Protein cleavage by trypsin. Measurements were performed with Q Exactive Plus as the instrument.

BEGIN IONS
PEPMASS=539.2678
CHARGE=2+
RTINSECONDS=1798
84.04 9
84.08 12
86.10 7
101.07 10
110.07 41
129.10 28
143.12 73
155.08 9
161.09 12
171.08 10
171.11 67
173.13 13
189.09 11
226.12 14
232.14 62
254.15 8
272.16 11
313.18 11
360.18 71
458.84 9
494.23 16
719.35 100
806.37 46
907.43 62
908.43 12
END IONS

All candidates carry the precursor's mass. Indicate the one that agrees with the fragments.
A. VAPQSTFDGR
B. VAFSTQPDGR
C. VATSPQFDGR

C (VATSPQFDGR).

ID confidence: confident, 99%
Ions assigned:
84.04 imm. Q-NH3
101.07 imm. Q
143.12 a_2
161.09 int TS-CO
171.08 int TS-H2O
171.11 b_2
189.09 int TS
226.12 int PQ
232.14 y_2
254.15 b_3-H2O
272.16 b_3
360.18 y_6²⁺
494.23 y_4
719.35 y_6
806.37 y_7
907.43 y_8